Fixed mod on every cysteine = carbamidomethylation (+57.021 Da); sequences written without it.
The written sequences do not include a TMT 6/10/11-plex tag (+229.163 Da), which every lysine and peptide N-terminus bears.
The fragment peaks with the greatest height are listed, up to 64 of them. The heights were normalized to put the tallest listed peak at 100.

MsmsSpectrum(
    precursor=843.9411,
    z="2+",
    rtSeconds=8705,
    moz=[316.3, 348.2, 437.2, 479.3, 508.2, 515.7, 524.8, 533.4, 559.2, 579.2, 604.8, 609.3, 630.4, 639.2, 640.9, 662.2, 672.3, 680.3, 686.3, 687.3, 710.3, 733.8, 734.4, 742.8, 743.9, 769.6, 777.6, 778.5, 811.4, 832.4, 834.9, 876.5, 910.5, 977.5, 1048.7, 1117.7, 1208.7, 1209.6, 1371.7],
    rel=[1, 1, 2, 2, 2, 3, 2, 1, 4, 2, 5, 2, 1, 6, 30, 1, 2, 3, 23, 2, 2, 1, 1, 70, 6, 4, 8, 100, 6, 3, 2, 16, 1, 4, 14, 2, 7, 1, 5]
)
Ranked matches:
- TQGNFVTACYLAL [very high]
PTMs: only the fixed ones
Calculated monoisotopic mass: 1685.8650 Da
Mass error: +1.6 ppm
Backbone bonds with an ion: 6 of 12
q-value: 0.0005
From protein: Small ribosomal subunit protein uS5 (PAPYR_3438, A0ABQ9YN29)
Position in protein: 223-235
Species: Paratrimastix pyriformis
Neutral mass: 1685.868 Da
Specificity: one end was not made by the enzyme
Matched peaks: y3 (316.3), y4 (479.3), y5 (639.2), y6 (710.3), b5 (777.6), y7 (811.4), b6 (876.5), b7 (977.5), b8 (1048.7), b9 (1208.7), b9 M+1 (1209.6), b10 (1371.7)

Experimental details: Origin (species): Paratrimastix pyriformis. The enzyme used for digestion was trypsin. Fragmentation was carried out by CID, with Orbitrap Fusion as the instrument. Fragment m/z values are accurate only to about 0.5.